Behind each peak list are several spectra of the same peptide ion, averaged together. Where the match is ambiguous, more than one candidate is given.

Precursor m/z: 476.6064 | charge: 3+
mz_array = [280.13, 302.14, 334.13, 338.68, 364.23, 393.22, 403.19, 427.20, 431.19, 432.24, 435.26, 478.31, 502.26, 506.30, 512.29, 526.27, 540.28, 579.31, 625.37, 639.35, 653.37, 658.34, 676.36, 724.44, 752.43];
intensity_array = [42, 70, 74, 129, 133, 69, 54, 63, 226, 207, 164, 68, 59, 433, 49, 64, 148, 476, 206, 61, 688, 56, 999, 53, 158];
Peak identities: 432.24 (y4); 579.31 (y5); 676.36 (y6); 338.68 (y6(2+)); 364.23 (b3); 435.26 (b4); 506.30 (b5); 653.37 (b6); 752.43 (b7); 658.34 (y6-H2O); 478.31 (a5); 625.37 (a6); 724.44 (a7); 280.13 (internal-HAA); 302.14 (internal-PFG); 334.13 (internal-FGE); 393.22 (internal-LHAA); 427.20 (internal-HAAF); 431.19 (internal-PFGE)
Proposed peptides:
- ILHAAFVPFGEVK (99%)
Elemental formula: C70H106N16O16; Calculated monoisotopic mass: 1426.7973 Da

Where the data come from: The material is from Zea mays. These are CID spectra.